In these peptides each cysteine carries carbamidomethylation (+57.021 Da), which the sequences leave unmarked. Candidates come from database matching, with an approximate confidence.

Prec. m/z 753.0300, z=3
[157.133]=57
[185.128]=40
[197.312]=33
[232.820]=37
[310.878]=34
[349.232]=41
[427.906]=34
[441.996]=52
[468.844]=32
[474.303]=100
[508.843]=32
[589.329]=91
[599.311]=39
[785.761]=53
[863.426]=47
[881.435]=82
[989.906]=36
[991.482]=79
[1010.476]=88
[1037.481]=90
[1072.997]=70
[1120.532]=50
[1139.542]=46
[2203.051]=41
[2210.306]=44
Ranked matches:
#1 LAEERYTQQQEEYDSVLR (confidence 0.90)
Mods: none
Precursor mass error: +1.0 ppm
Explained intensity: 50%
Cleavages seen: 8 of 17
Protein: Desmoplakin b (LOC115591463, A0A671W225)
Location: 1222-1239
Protein's organism: Sparus aurata
Neutral mass: 2256.068 Da
Residues whose order the peaks leave open: L1-A2, E3-R5, Y6-T7, E12-Y13, S15-R18
Annotated peaks:
* 157.133 = a2
* 185.128 = b2
* 474.303 = y4
* 589.329 = y5
* 599.311 = b5
* 863.426 = b7
* 881.435 = y7
* 991.482 = b8
* 1010.476 = y8
* 1120.532 = y9-H2O

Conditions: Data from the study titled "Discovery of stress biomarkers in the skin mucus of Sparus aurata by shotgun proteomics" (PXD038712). Source species: Sparus aurata. Sample details: material: skin mucus; treatment: hypoxia. enzyme=trypsin. The mass spectrometer used for acquisition was Q Exactive.